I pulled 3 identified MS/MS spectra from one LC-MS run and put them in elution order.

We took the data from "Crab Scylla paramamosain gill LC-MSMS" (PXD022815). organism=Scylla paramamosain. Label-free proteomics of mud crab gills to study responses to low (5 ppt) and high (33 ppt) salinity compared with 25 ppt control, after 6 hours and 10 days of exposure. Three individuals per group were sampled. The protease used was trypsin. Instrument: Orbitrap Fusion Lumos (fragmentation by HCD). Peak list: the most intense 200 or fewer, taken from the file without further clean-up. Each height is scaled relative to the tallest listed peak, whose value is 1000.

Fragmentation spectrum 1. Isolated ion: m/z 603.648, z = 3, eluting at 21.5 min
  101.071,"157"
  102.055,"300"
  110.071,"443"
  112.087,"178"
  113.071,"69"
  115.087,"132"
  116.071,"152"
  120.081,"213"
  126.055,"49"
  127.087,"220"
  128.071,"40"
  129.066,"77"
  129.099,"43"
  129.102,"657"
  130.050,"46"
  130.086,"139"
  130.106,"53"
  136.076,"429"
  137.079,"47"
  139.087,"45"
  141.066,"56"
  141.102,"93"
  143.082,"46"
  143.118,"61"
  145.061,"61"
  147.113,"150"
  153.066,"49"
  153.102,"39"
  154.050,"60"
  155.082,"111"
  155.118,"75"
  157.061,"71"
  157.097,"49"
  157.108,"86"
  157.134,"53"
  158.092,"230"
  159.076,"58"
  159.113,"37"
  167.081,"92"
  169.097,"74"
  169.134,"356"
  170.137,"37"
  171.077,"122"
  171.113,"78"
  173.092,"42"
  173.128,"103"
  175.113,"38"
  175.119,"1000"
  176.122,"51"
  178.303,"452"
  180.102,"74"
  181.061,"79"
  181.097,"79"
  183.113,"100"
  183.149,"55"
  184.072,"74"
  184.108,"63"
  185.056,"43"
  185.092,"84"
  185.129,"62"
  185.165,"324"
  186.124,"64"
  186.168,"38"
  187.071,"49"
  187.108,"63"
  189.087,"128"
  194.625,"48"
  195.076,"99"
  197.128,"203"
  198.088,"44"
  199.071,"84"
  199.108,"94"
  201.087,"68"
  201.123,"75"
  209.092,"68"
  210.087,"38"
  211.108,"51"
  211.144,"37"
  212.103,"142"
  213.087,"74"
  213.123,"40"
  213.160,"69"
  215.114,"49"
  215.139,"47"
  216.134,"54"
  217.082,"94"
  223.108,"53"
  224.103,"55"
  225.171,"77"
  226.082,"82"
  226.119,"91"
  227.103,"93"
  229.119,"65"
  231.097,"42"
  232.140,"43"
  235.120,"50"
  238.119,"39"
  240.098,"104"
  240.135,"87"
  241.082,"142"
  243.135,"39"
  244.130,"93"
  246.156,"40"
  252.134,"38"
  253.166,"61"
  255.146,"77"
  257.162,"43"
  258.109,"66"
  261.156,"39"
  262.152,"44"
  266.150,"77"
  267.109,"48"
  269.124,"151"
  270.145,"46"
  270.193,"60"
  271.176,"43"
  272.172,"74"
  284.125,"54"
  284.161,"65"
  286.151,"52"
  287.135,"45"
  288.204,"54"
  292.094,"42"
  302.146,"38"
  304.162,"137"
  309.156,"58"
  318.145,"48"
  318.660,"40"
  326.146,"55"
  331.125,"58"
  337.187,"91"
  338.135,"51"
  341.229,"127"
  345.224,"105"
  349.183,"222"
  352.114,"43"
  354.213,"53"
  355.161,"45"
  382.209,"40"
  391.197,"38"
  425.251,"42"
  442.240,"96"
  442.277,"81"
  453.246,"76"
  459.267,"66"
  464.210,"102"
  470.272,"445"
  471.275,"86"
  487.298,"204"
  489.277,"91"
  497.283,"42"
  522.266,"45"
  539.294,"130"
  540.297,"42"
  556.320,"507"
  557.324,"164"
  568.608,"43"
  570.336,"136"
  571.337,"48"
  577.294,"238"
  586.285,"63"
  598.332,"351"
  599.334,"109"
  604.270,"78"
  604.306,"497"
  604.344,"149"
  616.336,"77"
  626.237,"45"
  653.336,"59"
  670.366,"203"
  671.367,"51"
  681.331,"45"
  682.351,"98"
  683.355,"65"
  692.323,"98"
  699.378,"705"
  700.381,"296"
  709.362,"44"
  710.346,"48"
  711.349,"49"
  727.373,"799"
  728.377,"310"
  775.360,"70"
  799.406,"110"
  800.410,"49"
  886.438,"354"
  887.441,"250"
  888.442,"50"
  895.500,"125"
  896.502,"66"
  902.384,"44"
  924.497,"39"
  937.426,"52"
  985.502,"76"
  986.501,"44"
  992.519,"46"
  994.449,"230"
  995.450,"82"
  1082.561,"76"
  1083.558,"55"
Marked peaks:
101.071,imm. Q
102.055,imm. E
112.087,imm. R-17
127.087,b2-17^2
157.108,y1-18
158.092,y1-17
175.119,y1
176.122,y1 iso1
253.166,b2-17
266.150,internal-PVS-18
269.124,internal-PNG
270.193,b2
271.176,y2-17
284.161,internal-PVS
288.204,y2
326.146,internal-NPN
331.125,internal-SEN
341.229,b3
345.224,y3
355.161,internal-QEP
382.209,internal-PNGL
391.197,y7-18^2
442.240,y4-17
442.277,a4
453.246,b4-17
459.267,y4
470.272,b4
471.275,b4 iso1
539.294,y5-17
540.297,y5-17 iso1
556.320,y5
557.324,y5 iso1
570.336,a5
571.337,a5 iso1
598.332,b5
599.334,b5 iso1
653.336,y6-17
670.366,y6
671.367,y6 iso1
699.378,a6
700.381,a6 iso1
709.362,b6-18
710.346,b6-17
727.373,b6
728.377,b6 iso1
799.406,y7
800.410,y7 iso1
886.438,y8
887.441,y8 iso1
888.442,y8 iso2
985.502,y9
986.501,y9 iso1
992.519,b9-18
1082.561,y10
1083.558,y10 iso1
Candidates, best first:
1) RLAEQEPVSENPNGLR: 99%
Bond coverage: 14 of 15
Observed mass: 1807.922 Da

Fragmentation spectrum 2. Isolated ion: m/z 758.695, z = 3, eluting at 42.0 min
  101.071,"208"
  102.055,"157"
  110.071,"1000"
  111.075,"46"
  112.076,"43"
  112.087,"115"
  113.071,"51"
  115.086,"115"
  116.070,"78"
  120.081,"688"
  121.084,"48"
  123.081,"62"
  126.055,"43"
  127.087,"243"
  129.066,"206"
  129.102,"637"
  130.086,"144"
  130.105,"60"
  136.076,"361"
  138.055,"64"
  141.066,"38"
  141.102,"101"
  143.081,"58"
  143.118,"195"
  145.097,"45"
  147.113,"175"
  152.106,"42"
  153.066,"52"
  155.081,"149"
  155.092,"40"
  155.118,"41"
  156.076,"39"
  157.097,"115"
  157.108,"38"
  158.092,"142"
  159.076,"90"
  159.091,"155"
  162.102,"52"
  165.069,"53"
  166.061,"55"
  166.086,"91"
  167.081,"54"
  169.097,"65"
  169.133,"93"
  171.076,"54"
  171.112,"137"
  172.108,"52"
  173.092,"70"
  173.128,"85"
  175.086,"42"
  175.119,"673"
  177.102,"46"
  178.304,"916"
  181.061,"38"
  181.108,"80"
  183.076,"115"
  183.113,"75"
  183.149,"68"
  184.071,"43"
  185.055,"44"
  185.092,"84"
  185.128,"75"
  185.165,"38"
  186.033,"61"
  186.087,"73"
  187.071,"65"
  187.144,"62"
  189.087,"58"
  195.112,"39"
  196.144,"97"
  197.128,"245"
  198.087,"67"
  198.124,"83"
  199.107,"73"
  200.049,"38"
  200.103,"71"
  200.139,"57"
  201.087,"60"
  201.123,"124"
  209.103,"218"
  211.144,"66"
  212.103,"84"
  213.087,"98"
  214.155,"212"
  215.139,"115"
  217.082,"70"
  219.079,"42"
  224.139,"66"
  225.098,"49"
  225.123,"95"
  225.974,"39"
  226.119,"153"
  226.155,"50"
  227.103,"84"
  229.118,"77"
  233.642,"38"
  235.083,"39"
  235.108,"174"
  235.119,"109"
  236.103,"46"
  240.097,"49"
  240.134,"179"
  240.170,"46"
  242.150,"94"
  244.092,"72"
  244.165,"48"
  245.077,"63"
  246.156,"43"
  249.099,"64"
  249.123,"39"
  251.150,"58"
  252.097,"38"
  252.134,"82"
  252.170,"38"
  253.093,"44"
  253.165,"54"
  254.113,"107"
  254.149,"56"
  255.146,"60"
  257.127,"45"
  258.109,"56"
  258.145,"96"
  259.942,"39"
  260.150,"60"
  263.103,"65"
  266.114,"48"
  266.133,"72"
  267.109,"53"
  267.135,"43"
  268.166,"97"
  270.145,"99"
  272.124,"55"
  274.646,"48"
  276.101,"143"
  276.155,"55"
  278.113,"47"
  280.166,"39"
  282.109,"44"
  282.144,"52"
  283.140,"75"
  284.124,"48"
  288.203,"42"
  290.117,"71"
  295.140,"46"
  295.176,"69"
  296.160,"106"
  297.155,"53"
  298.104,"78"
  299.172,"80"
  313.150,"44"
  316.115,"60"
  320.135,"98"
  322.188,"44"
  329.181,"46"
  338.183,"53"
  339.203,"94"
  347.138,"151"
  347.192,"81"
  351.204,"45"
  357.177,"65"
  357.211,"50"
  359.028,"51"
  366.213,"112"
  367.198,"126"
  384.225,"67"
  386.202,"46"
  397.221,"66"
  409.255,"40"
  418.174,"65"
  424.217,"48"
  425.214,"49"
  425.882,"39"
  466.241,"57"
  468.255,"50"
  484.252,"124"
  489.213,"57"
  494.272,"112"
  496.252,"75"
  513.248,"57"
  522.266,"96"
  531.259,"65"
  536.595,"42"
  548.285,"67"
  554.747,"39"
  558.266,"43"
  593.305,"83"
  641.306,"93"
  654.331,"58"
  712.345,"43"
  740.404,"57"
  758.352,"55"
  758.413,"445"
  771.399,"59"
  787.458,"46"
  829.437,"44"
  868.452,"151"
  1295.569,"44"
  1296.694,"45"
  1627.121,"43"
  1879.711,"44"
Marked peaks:
101.071,a1
102.055,imm. E
110.071,imm. H
111.075,imm. H iso1
120.081,imm. F
121.084,imm. F iso1
129.102,y1-18
130.086,y1-17
130.105,y1-18 iso1
147.113,y1
214.155,a2
224.139,b2-18
225.123,b2-17
242.150,b2
254.113,internal-PSS-18
258.145,y2-18
272.124,internal-PSS
276.155,y2
290.117,internal-AAM[Oxidation]
295.176,b3-18
296.160,b3-17
298.104,internal-EAD-18
299.172,y5^2
316.115,internal-EAD
322.188,internal-LHA
329.181,y3-18
338.183,internal-SLH
347.138,internal-AM[Oxidation]Q
347.192,y3
366.213,b4-18
367.198,b4-17
384.225,b4
386.202,y7^2
418.174,internal-AAM[Oxidation]Q
425.214,internal-SSLH
466.241,y4-18
484.252,y4
513.248,b5-18
522.266,internal-PSSLH
531.259,b5
593.305,internal-PSSLHA
641.306,b6-18
712.345,b7-18
771.399,y7
868.452,y8
Candidates, best first:
1) QIAAM[Oxidation]QAVEADFDPSSLHAEK: 90%
Bond coverage: 10 of 20
Observed mass: 2273.063 Da

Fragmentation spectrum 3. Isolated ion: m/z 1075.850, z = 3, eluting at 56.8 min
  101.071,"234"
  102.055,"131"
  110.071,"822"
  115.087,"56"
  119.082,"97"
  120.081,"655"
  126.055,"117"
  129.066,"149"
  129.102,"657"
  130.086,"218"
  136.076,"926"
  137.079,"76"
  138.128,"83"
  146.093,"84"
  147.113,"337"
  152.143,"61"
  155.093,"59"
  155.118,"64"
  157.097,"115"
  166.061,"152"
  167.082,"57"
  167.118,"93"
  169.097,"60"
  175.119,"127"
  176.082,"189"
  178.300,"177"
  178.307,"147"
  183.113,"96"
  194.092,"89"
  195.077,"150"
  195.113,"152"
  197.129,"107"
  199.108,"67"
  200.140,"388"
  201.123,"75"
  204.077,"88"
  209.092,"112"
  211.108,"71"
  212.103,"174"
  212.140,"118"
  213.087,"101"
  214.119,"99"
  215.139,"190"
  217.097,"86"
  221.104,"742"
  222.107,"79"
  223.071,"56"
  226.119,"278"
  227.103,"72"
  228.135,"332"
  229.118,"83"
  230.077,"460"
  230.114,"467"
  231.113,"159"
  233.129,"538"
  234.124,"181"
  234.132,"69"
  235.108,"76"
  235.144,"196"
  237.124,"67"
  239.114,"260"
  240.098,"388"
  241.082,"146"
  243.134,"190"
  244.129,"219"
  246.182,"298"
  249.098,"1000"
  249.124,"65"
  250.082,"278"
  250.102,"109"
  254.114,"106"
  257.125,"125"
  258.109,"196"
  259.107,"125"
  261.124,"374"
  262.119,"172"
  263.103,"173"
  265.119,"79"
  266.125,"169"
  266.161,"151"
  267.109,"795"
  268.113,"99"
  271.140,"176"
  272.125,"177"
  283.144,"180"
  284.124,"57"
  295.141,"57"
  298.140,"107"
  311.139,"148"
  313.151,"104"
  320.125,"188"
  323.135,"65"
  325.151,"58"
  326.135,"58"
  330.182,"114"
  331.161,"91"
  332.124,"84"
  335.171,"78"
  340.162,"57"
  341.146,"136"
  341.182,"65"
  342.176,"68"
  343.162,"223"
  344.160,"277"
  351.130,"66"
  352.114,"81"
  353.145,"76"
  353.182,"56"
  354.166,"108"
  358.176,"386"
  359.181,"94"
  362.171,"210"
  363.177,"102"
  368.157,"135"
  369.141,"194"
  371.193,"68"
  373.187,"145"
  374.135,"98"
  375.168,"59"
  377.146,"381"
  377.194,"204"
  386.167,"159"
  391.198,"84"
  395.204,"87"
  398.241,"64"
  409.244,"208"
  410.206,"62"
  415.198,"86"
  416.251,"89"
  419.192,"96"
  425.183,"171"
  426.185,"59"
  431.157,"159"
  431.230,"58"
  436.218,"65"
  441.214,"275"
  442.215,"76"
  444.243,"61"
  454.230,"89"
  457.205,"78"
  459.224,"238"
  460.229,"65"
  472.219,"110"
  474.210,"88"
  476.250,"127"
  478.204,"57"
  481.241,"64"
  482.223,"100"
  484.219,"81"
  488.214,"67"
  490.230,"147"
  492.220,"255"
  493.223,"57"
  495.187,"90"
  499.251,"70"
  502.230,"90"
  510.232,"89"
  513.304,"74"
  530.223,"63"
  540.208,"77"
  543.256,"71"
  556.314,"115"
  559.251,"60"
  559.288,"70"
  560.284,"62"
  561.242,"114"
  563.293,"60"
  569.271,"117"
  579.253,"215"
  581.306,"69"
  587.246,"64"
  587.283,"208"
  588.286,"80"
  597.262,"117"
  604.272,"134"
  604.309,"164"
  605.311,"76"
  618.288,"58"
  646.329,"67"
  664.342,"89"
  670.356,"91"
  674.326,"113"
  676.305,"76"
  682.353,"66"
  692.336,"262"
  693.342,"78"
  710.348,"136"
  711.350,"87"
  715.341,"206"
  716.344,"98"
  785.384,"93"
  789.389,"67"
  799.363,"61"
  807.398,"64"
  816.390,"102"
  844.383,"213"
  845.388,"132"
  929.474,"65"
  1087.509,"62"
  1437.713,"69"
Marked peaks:
101.071,imm. Q
102.055,a1
110.071,imm. H
120.081,imm. F
129.102,y1-18
130.086,y1-17
136.076,imm. Y
137.079,imm. Y iso1
147.113,y1
239.114,a2
246.182,y2
249.098,b2-18
250.102,b2-18 iso1
267.109,b2
268.113,b2 iso1
271.140,internal-GVN
272.125,internal-DGV
313.151,internal-KDS-18
320.125,internal-FDG
331.161,internal-KDS
343.162,internal-NID
344.160,internal-PYT-18
353.182,internal-QEL-18
358.176,internal-PPY
359.181,internal-PPY iso1
362.171,internal-PYT
363.177,internal-PYT iso1
368.157,internal-QQE-18
371.193,internal-QEL
377.146,internal-DNF
377.194,b3-18
386.167,internal-QQE
395.204,b3
409.244,y3
410.206,internal-FYV
419.192,internal-FDGV
425.183,internal-NFY
426.185,internal-NFY iso1
444.243,internal-KDSL
457.205,internal-NIDN
459.224,internal-PPYT
460.229,internal-PPYT iso1
490.230,internal-PYTQ
492.220,b4-18
493.223,b4-18 iso1
499.251,internal-QQEL
510.232,b4
540.208,internal-DNFY
556.314,y4
569.271,a5
579.253,b5-18
587.283,internal-PPYTQ
588.286,internal-PPYTQ iso1
597.262,b5
618.288,internal-PYTQQ
670.356,y5
682.353,a6
692.336,b6-18
693.342,b6-18 iso1
710.348,b6
711.350,b6 iso1
715.341,internal-PPYTQQ
716.344,internal-PPYTQQ iso1
785.384,y6
789.389,b7-18
807.398,b7
Candidates, best first:
1) EHKDSLPPYTQQELEFDGVNIDNFYVK: 90%
Bond coverage: 12 of 26
Observed mass: 3224.528 Da